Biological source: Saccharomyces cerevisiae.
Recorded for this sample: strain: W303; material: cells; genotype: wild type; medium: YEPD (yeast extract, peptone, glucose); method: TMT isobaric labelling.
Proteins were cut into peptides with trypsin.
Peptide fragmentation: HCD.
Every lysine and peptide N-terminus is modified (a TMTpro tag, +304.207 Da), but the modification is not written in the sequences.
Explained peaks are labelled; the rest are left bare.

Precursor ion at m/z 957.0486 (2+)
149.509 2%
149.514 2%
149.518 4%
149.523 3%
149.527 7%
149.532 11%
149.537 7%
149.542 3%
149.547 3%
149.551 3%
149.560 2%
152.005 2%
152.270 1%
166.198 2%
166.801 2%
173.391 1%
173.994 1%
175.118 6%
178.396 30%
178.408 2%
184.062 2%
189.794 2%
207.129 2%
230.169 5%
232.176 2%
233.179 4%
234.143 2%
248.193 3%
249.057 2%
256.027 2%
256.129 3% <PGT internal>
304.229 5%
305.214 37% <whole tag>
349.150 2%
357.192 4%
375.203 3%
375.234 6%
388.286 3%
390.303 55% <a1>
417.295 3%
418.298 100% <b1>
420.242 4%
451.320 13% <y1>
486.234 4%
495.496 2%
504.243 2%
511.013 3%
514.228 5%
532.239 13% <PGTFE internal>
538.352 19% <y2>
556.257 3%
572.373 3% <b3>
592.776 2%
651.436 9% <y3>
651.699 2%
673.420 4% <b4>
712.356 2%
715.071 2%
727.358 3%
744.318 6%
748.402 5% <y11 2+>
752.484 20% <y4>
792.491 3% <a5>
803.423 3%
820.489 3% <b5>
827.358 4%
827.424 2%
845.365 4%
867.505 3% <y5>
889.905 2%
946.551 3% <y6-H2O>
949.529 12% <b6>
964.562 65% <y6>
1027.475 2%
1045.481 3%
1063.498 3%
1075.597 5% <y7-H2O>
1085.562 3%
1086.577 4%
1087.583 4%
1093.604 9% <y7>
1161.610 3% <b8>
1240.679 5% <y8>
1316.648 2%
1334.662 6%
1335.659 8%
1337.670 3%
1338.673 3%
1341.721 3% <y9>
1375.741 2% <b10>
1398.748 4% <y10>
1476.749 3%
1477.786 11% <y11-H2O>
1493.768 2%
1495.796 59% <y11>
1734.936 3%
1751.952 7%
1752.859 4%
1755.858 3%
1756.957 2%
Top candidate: IPGTFEPDTLSK (confidence 0.99)
Chemical formula: C75[13C]14H143N15[15N]4O26
Calculated monoisotopic mass: 1912.0803 Da
Precursor error: +1.2 ppm
Explained intensity: 64%
Protein match: Protein HBT1 (HBT1, Q07653)
Position in protein: 649-660
Protein's organism: Saccharomyces cerevisiae
Order not fixed by the main ion series: none